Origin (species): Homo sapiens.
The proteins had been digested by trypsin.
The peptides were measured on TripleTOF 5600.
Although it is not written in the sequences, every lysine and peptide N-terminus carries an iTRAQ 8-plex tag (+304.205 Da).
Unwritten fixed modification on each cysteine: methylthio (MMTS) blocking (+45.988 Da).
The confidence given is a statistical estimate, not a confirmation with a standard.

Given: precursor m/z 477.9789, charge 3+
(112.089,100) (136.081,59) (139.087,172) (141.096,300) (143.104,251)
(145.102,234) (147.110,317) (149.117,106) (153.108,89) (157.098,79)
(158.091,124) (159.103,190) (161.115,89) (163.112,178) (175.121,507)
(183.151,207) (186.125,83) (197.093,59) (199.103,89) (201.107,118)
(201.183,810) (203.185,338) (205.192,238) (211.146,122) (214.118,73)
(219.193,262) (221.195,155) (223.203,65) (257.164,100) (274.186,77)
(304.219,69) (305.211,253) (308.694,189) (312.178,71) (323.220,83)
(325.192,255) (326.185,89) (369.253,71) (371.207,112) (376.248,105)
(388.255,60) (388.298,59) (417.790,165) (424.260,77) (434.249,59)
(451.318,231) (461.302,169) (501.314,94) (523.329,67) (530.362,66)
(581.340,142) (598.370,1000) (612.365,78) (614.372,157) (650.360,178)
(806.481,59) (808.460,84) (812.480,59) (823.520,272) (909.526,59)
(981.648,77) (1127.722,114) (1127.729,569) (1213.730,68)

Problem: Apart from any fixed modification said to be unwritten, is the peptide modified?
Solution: Negative.

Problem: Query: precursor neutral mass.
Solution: 1430.915 Da [(m/z − 1.00728) × 3].

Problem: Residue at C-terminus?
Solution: Arginine [R].

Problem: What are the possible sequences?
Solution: PKPINVR (confidence 0.90)

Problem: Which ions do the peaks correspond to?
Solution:
ion	m/z
y5	598.370
y1	175.121
b2^2+	417.790
y5-17	581.340
y1-17	158.091
y3-17	371.207
imm(R-17)	112.089
y2-17	257.164
y4	501.314
y2	274.186
internal PINV	424.260

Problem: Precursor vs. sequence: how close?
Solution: From the calculated m/z, 477.9800, an error of -2.4 ppm follows.

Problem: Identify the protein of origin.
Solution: Ezrin (EZR, P15311), residues 2 to 8 (other genes whose proteins hold it: 1).

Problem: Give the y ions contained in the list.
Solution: y1, y2, y4 and y5.

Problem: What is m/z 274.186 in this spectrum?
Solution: m/z 274.186 represents y2, namely the last 2 residues (VR), charge 1+.